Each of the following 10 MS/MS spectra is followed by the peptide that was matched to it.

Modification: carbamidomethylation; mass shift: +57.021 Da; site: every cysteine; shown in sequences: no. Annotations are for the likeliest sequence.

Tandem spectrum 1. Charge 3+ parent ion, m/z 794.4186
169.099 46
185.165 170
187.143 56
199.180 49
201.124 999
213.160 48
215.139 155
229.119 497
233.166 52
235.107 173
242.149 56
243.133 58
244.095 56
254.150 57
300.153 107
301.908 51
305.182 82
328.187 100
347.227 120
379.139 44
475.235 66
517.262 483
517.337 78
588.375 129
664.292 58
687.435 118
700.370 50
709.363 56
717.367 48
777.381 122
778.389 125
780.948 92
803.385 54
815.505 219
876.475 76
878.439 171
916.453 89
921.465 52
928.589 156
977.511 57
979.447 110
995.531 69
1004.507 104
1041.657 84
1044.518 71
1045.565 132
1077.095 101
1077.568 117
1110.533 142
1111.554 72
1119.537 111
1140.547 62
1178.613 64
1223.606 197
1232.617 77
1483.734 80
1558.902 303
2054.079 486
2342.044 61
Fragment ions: 305.182 [y3]; 517.262 [y5]; 664.292 [y6]; 777.381 [y7]; 1004.507 [y9]; 1119.537 [y10]; 1232.617 [y11]; 876.475 [y16²⁺]; 2054.079 [y19]; 229.119 [b2]; 328.187 [b3]; 201.124 [a2]; 185.165 [internal IV-CO]; 213.160 [internal IV]; 244.095 [internal DQ]
Assignment: DIVTSNGVIHLIDQVLM(ox)PDSAK
Match probability: 0.90

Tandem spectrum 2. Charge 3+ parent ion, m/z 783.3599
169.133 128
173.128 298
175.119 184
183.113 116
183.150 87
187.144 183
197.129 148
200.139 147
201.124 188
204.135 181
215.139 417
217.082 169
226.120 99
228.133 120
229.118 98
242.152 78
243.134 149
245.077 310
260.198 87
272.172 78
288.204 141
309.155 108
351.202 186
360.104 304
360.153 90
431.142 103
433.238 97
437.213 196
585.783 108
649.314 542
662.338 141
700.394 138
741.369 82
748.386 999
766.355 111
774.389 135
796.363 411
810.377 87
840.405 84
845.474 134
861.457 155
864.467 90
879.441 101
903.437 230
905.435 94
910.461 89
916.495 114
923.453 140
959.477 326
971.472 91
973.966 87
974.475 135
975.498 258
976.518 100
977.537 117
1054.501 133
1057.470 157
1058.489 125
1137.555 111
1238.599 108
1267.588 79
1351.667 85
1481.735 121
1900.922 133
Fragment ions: 204.135 [y2]; 433.238 [y5]; 649.314 [y7]; 748.386 [y8]; 861.457 [y9]; 975.498 [y10]; 1481.735 [y14]; 741.369 [y14²⁺]; 959.477 [y19²⁺]; 245.077 [b2]; 360.104 [b3]; 431.142 [b4]; 1900.922 [y19-NH3]; 217.082 [a2]; 226.120 [internal GAP]; 309.155 [internal PPN]; 360.153 [internal PFD]; 437.213 [internal PPNGA]
Assignment: DEDAPPNGAPFDFNIVSEGTAGK
Match probability: 0.90

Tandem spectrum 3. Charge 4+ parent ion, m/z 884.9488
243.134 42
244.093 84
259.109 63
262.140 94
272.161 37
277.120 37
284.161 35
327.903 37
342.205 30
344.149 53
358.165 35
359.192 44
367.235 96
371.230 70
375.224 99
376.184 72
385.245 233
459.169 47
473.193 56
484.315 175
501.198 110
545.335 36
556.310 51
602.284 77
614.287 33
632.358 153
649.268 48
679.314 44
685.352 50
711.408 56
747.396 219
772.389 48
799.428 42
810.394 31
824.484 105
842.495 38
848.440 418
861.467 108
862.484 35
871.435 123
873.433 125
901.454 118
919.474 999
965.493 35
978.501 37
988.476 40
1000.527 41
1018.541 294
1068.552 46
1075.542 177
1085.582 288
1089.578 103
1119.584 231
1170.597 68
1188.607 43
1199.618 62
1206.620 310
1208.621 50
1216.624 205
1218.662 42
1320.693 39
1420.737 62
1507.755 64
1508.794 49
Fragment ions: 262.140 [y2]; 375.224 [y3]; 545.335 [y5]; 632.358 [y6]; 747.396 [y7]; 848.440 [y8]; 919.474 [y9]; 1018.541 [y10]; 1119.584 [y11]; 1206.620 [y12]; 1420.737 [y14]; 385.245 [b4]; 484.315 [b5]; 842.495 [b9]; 1085.582 [b11]; 1216.624 [b12]; 901.454 [y9-H2O]; 1000.527 [y10-H2O]; 1188.607 [y12-H2O]; 367.235 [b4-H2O]; 711.408 [b8-H2O]; 824.484 [b9-H2O]; 1068.552 [b11-NH3]; 1199.618 [b12-NH3]; 243.134 [internal IE]; 244.093 [internal QD]; 272.161 [internal TAV]; 342.205 [internal IEV]; 359.192 [internal GSTI]; 371.230 [internal SGLI]; 459.169 [internal VEDD]
Assignment: VITAVGSTIQDMIEVEDDLSTLSTVATDSGLIDK
Match probability: 0.90

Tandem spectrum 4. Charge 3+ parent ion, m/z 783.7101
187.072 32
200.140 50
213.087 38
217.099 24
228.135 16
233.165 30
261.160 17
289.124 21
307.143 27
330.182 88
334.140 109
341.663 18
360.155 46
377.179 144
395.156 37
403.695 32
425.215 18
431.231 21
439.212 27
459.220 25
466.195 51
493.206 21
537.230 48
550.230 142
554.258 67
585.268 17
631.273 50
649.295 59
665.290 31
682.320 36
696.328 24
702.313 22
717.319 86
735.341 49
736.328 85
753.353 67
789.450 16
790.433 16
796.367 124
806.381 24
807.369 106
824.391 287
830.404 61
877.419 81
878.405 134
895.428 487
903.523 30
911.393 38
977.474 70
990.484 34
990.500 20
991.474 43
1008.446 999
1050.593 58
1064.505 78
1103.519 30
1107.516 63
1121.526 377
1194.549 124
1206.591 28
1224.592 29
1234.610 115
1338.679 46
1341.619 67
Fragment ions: 307.143 [y2]; 493.206 [y4]; 550.230 [y5]; 649.295 [y6]; 796.367 [y7]; 911.393 [y8]; 1008.446 [y9]; 1107.516 [y10]; 1194.549 [y11]; 1341.619 [y12]; 554.258 [b6]; 682.320 [b7]; 753.353 [b8]; 824.391 [b9]; 895.428 [b10]; 395.156 [b4-NH3]; 466.195 [b5-NH3]; 537.230 [b6-NH3]; 665.290 [b7-NH3]; 735.341 [b8-H2O]; 736.328 [b8-NH3]; 806.381 [b9-H2O]; 807.369 [b9-NH3]; 877.419 [b10-H2O]; 878.405 [b10-NH3]; 990.500 [b11-H2O]; 1224.592 [b13-H2O]; 187.072 [internal AD]; 213.087 [internal PD]; 233.165 [internal LF-CO]; 261.160 [internal LF]; 360.155 [internal PDF]; 431.231 [internal FSVP]; 631.273 [internal PDFVGD]
Assignment: QPADAAQAAALFSVPDFVGDACK
Match probability: 0.99

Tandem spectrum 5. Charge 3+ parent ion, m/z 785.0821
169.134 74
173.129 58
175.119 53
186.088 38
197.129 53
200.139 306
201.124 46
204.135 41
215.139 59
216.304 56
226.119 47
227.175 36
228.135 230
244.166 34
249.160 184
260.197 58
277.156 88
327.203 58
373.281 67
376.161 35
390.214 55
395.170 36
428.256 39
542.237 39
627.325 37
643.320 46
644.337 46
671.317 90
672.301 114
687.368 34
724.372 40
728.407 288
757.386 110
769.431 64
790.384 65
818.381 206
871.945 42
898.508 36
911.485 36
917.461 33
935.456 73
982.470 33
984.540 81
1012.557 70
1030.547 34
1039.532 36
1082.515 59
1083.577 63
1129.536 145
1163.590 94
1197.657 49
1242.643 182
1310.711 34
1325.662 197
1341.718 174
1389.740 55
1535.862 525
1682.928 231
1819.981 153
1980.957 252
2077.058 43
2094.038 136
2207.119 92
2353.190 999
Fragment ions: 260.197 [y2]; 373.281 [y3]; 428.256 [y7²⁺]; 984.540 [y8]; 1197.657 [y10]; 1535.862 [y13]; 1682.928 [y14]; 1819.981 [y15]; 2077.058 [y17]; 277.156 [b2]; 671.317 [b5]; 818.381 [b6]; 1980.957 [b16]; 2094.038 [b17]; 2207.119 [b18]; 982.470 [b16-NH3²⁺]; 249.160 [a2]; 643.320 [a5]; 790.384 [a6]; 327.203 [internal LNV]; 395.170 [internal EQH]; 542.237 [internal EQHF]
Assignment: YLEQHFPQLNVENRPDILK
Match probability: 0.99

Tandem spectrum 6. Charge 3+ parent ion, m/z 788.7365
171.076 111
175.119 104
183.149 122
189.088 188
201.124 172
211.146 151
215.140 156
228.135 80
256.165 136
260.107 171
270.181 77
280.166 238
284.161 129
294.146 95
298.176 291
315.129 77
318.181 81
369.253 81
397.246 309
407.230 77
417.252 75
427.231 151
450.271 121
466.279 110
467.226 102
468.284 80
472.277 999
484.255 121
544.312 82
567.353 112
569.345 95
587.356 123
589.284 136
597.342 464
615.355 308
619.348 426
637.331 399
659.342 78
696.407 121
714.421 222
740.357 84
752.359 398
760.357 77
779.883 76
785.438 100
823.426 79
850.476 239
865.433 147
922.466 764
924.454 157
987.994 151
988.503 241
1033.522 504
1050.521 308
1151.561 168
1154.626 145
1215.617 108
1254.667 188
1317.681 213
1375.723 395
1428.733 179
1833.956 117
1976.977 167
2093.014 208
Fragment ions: 294.146 [y2]; 407.230 [y3]; 785.438 [y6]; 1154.626 [y10]; 1317.681 [y11]; 659.342 [y11²⁺]; 823.426 [y14²⁺]; 1833.956 [y16]; 189.088 [b2]; 1428.733 [y12-NH3]; 171.076 [b2-H2O]; 284.161 [b3-H2O]
Assignment: STLDNTSTVQYAANIHQLLM(ox)K
Match probability: 0.90

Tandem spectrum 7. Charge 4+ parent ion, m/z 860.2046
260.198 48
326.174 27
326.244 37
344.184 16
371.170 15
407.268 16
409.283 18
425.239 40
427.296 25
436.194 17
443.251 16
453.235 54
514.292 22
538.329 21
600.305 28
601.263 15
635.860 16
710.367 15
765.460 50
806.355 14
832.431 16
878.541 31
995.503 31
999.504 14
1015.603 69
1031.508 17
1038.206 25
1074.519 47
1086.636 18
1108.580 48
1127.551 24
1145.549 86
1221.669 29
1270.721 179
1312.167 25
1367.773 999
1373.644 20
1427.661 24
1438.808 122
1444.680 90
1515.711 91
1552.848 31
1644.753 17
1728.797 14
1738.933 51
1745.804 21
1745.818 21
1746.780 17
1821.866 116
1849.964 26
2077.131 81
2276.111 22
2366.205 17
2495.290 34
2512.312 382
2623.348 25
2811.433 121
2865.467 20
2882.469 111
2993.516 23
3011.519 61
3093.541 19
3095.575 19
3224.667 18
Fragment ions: 260.198 [y2]; 765.460 [y6]; 878.541 [y7]; 1015.603 [y8]; 1086.636 [y9]; 1270.721 [y11]; 635.860 [y11²⁺]; 1367.773 [y12]; 1438.808 [y13]; 1552.848 [y14]; 1738.933 [y15]; 2077.131 [y18]; 2512.312 [y22]; 2811.433 [y25]; 2882.469 [y26]; 3011.519 [y27]; 1038.206 [y28³⁺]; 326.244 [b3]; 427.296 [b4]; 1849.964 [y16-NH3]; 2495.290 [y22-NH3]; 2623.348 [y23-NH3]; 1312.167 [y23-NH3²⁺]; 2865.467 [y26-NH3]; 2993.516 [y27-H2O]; 3095.575 [y28-NH3]; 409.283 [b4-H2O]; 538.329 [b5-H2O]; 326.174 [internal ITE-H2O]; 344.184 [internal ITE]; 371.170 [internal AGNQ]; 436.194 [internal PNSH]; 710.367 [internal PIQWNA]
Assignment: VIITEAGNQPNSHPIQWNAPPSAHITQYILK
Match probability: 0.99

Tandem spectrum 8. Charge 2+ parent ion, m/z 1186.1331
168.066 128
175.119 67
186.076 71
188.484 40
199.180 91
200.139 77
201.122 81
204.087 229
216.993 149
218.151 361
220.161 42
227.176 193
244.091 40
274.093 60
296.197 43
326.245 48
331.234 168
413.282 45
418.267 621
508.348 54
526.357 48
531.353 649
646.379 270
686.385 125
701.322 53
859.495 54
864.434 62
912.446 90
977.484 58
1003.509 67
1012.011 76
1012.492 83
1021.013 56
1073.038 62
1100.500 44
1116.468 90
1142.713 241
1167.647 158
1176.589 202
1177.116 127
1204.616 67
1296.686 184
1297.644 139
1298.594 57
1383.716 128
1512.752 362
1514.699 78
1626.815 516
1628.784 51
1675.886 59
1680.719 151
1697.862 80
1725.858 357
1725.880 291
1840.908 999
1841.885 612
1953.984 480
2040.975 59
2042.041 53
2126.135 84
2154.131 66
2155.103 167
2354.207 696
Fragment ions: 218.151 [y2]; 331.234 [y3]; 418.267 [y4]; 531.353 [y5]; 646.379 [y6]; 859.495 [y8]; 1204.616 [y11]; 1073.038 [y20²⁺]; 227.176 [b2]; 326.245 [b3]; 413.282 [b4]; 526.357 [b5]; 1167.647 [b11]; 1296.686 [b12]; 1383.716 [b13]; 1512.752 [b14]; 1626.815 [b15]; 1725.880 [b16]; 1840.908 [b17]; 1953.984 [b18]; 977.484 [b18²⁺]; 1021.013 [b19²⁺]; 2154.131 [b20]; 200.139 [y2-H2O]; 201.122 [y2-NH3]; 1628.784 [y15-H2O]; 508.348 [b5-H2O]; 912.446 [b17-NH3²⁺]; 1012.011 [b19-H2O²⁺]; 1012.492 [b19-NH3²⁺]; 199.180 [a2]; 1177.116 [p-H2O²⁺]; 244.091 [internal EN]
Assignment: LLVSLAQGNRDESENVDISIAK
Match probability: 0.90

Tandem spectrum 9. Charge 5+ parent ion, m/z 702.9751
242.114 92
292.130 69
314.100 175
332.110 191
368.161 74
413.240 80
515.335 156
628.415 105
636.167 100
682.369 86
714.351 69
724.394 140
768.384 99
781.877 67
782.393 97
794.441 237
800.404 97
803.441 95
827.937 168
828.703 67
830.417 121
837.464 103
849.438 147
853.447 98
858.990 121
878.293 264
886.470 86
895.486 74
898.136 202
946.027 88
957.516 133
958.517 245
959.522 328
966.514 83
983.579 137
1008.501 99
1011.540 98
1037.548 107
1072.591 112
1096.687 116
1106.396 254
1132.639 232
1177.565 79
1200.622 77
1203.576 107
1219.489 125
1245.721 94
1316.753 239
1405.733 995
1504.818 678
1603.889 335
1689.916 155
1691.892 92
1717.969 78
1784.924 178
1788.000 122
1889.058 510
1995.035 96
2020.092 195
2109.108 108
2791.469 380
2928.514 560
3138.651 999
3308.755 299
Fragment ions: 1132.639 [y10]; 1245.721 [y11]; 1316.753 [y12]; 1504.818 [y14]; 1603.889 [y15]; 858.990 [y16²⁺]; 1788.000 [y17]; 1889.058 [y18]; 2020.092 [y19]; 898.136 [y25³⁺]; 2791.469 [y26]; 2928.514 [y27]; 3138.651 [y29]; 3308.755 [y31]; 242.114 [b3-H2O]
Assignment: TTGIPIHVFGTETHMTAIVGMALGHRPIATQPR
Match probability: 0.90

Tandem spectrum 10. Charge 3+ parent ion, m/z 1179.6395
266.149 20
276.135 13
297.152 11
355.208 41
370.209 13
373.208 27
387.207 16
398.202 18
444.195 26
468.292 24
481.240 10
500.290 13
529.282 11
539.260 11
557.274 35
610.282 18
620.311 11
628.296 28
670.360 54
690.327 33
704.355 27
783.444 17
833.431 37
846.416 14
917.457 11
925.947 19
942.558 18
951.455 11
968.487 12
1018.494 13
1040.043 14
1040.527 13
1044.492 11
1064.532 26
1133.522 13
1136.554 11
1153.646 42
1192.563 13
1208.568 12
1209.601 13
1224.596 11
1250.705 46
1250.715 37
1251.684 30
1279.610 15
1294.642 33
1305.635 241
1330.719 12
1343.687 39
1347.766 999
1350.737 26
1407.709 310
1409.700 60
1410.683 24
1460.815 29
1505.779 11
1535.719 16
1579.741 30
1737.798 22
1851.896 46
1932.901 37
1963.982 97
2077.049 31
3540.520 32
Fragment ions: 942.558 [y9]; 1153.646 [y11]; 1250.715 [y12]; 1347.766 [y13]; 1294.642 [b12]; 1407.709 [b13]; 704.355 [b13²⁺]; 925.947 [b17²⁺]; 1963.982 [b18]; 2077.049 [b19]; 1330.719 [y13-NH3]; 387.207 [internal CLI]; 500.290 [internal CLII]; 557.274 [internal PSVCL]; 670.360 [internal PSVCLI]
Assignment: WHVTGPGGLEM(ox)LIPSVCLIIPPPNPLSISLANK
Match probability: 0.85
Not ruled out: something else, 0.15

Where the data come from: Taxon: Danio rerio. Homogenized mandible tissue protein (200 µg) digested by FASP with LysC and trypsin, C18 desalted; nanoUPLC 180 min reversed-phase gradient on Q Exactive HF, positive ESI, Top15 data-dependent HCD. Proteins were digested with trypsin. The measurements were made on Q Exactive HF. Fragment peaks have been charge-reduced to 1+ wherever their charge could be determined.